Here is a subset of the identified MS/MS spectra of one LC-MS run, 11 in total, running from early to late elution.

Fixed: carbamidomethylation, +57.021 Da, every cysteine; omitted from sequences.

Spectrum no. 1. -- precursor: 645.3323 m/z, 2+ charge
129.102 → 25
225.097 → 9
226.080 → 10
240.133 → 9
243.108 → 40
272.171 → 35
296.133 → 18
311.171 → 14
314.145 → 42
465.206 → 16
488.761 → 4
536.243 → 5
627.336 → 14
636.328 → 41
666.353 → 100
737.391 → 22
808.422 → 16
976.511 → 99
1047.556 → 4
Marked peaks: 225.097: b2-H2O | 226.080: b2-NH3 | 240.133: int. APA | 243.108: b2 | 272.171: y2 | 296.133: b3-H2O | 311.171: int. APAA | 314.145: b3 | 465.206: b5-NH3 | 488.761: y10(2+) | 536.243: b6-NH3 | 636.328: precursor-H2O(2+) | 666.353: y6 | 737.391: y7 | 808.422: y8 | 976.511: y10 | 1047.556: y11
Top candidate: QNAPAAAPPAEPR - secure
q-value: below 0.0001; Order not shown by the fragments: Q1-N2, P4-A5, P8-E11, P12-R13

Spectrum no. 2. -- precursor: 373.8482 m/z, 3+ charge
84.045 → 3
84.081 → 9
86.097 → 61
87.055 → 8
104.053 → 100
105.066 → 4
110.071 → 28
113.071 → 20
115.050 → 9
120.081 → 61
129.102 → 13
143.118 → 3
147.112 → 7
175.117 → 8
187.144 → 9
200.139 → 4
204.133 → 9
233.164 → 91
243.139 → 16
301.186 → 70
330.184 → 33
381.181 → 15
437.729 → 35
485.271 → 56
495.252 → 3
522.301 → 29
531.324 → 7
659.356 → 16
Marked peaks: 84.045: imm. Q-NH3 | 87.055: a2 | 104.053: imm. M | 110.071: imm. H | 115.050: b2 | 120.081: imm. F | 175.117: y1 | 330.184: y5(2+) | 437.729: y7(2+) | 522.301: y4 | 659.356: y5
Top candidate: GGMSQHFVTR - secure
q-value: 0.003; Order not shown by the fragments: S4-Q5, F7-T9

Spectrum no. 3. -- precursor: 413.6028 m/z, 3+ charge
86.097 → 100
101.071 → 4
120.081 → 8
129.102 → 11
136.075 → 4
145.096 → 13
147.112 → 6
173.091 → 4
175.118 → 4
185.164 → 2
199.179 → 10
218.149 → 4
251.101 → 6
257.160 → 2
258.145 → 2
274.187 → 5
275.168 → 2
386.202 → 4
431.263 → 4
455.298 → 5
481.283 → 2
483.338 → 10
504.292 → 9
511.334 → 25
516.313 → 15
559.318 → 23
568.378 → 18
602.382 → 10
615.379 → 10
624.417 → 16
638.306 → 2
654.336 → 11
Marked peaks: 86.097: imm. L/I | 101.071: imm. Q | 120.081: b2-NH3(2+) | 129.102: y1-H2O | 147.112: y1 | 257.160: y2-H2O | 258.145: y2-NH3 | 275.168: y2 | 386.202: y3-NH3 | 483.338: a5 | 511.334: b5 | 516.313: y4 | 615.379: y5 | 624.417: b6
Top candidate: RVVGVLVIQQK - secure
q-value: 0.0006; Order not shown by the fragments: R1-V5, I8-Q9

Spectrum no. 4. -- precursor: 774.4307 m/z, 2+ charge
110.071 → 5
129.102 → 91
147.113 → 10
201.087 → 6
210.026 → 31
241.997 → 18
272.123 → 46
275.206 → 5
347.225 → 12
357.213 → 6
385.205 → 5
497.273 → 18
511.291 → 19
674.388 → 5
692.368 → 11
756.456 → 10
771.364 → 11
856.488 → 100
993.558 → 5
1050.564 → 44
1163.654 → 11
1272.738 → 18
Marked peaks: 110.071: imm. H | 201.087: b2 | 272.123: b3 | 357.213: a4 | 385.205: b4 | 497.273: y9(2+) | 674.388: y13(2+) | 692.368: b7 | 856.488: y8 | 993.558: y9 | 1050.564: y10 | 1163.654: y11
Top candidate: AEAILGHPVEVISGR - probable
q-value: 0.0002; Order not shown by the fragments: A1-E2, P8-R15

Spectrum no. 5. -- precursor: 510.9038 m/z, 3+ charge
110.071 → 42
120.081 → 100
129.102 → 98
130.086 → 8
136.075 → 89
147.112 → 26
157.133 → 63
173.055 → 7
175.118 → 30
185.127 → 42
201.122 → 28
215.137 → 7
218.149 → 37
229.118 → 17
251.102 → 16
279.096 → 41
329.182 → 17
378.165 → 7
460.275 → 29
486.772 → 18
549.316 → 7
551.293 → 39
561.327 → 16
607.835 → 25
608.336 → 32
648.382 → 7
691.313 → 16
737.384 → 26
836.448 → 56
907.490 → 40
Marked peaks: 120.081: imm. F | 129.102: y1-H2O | 130.086: y1-NH3 | 136.075: imm. Y | 147.112: y1 | 201.122: y2-NH3 | 215.137: int. TL | 218.149: y2 | 251.102: a2 | 279.096: b2 | 329.182: y3-H2O | 378.165: b3 | 460.275: y4 | 561.327: y5
Top candidate: YDVFDSNETLEAK - secure
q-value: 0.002; Order not shown by the fragments: Y1-D2, F4-E8, L10-E11

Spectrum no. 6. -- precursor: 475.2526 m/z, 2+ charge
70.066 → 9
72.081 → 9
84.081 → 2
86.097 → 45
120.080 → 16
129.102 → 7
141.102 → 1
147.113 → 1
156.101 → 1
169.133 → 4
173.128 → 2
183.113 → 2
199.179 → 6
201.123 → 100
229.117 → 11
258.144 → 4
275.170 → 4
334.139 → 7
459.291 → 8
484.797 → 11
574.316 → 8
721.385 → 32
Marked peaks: 84.081: imm. K-NH3 | 86.097: imm. L/I | 120.080: imm. F | 129.102: y1-H2O | 147.113: y1 | 201.123: a2 | 229.117: b2 | 258.144: y2-NH3 | 275.170: y2 | 334.139: int. FDA | 459.291: y4 | 574.316: y5 | 721.385: y6
Top candidate: DIFDALQK - secure
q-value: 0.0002; Order not shown by the fragments: D1-I2, A5-L6

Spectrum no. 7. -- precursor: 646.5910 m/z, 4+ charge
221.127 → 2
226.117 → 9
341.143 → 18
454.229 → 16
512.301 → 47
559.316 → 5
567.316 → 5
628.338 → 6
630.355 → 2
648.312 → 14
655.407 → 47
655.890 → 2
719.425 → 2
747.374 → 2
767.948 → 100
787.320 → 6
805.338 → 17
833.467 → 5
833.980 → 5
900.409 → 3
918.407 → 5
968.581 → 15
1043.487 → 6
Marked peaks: 226.117: int. PQ | 341.143: int. PQD | 454.229: int. PQDL | 512.301: y15(3+) | 655.407: y7 | 719.425: y14(2+) | 767.948: y15(2+) | 787.320: b8-H2O | 805.338: b8 | 833.467: y16(2+) | 900.409: b9-H2O | 918.407: b9 | 968.581: y10
Top candidate: LSMAESEGLMPQDLINAKPVAAAVK - probable
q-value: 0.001; Order not shown by the fragments: L1-G8, Q12-I15, N16-K18, P19-K25

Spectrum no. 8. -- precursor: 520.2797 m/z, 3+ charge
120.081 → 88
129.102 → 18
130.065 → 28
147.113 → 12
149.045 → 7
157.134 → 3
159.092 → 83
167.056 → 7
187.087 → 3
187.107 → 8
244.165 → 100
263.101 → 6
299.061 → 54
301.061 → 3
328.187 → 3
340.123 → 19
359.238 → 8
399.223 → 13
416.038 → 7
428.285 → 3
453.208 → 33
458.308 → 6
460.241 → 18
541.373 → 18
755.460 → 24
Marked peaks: 120.081: imm. F | 129.102: y1-H2O | 147.113: y1 | 159.092: imm. W | 244.165: y2 | 263.101: int. FD | 328.187: int. DVL | 340.123: b4-H2O | 399.223: int. DVLA | 428.285: y4 | 453.208: b5-H2O | 541.373: y5 | 755.460: y7
Top candidate: EGGNLWFDVLAIPK - probable
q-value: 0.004; Order not shown by the fragments: E1-F7, D8-V9, A11-I12

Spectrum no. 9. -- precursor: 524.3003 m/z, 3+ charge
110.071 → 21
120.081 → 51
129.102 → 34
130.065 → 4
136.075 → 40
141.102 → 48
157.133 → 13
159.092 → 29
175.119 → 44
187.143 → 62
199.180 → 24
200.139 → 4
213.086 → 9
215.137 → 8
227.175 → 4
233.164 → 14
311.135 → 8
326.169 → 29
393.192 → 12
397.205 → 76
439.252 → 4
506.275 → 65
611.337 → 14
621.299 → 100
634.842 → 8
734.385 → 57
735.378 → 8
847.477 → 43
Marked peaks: 175.119: y1 | 187.143: a2 | 199.180: int. II-CO | 213.086: int. PD | 215.137: b2 | 227.175: int. II | 326.169: int. PDI | 393.192: y3 | 397.205: int. LAPD | 439.252: int. PDII | 506.275: y4 | 611.337: b6 | 621.299: y5 | 634.842: y11-NH3(2+) | 734.385: y6 | 847.477: y7
Top candidate: TLAPDIILLDISMR - secure
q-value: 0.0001; Order not shown by the fragments: T1-L2, A3-I6, S12-M13

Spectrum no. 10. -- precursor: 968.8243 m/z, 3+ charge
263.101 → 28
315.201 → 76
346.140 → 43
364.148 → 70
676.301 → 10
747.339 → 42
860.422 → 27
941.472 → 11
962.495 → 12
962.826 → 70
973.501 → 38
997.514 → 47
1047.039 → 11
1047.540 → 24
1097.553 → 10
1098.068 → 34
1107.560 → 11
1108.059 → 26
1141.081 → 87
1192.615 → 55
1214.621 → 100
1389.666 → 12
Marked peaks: 263.101: b2 | 346.140: b3-H2O | 364.148: b3 | 962.826: precursor-H2O(3+) | 997.514: y16(2+) | 1047.039: y17(2+) | 1047.540: y17(2+) M+1 | 1097.553: y18(2+) | 1141.081: y19(2+) | 1214.621: y20(2+)
Top candidate: FDTLFSTVLINNMGKESEEFKWLR - probable
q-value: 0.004; Order not shown by the fragments: F1-D2, L9-R24

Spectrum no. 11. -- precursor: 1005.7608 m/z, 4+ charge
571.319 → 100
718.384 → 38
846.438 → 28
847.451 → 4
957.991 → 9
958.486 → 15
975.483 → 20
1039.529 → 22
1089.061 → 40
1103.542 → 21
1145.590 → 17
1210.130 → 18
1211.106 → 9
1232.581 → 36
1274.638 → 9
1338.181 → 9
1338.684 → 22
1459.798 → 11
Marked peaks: 571.319: y5 | 718.384: y6 | 846.438: y7 | 957.991: b17(2+) | 958.486: b17(2+) M+1 | 975.483: y8 | 1039.529: b18(2+) | 1089.061: b19(2+) | 1103.542: y9 | 1145.590: b20(2+) | 1210.130: b21(2+) | 1232.581: y10 | 1338.181: b23(2+) | 1338.684: b23(2+) M+1
Top candidate: VFNFDPHEIAANPVHLLYVLEQQIEQEQFPAEVR - probable
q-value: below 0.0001; Order not shown by the fragments: V1-L17, P30-R34

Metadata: Source organism: Pseudomonas putida KT2440. Experimental condition: strain: PaW85 (KT2440 isogenic); material: whole cells; genotype: rluA deletion; medium: M9 glucose + casamino acids; time: mid-log phase. The digesting enzyme was trypsin. The experiment used LTQ Orbitrap XL as its mass spectrometer.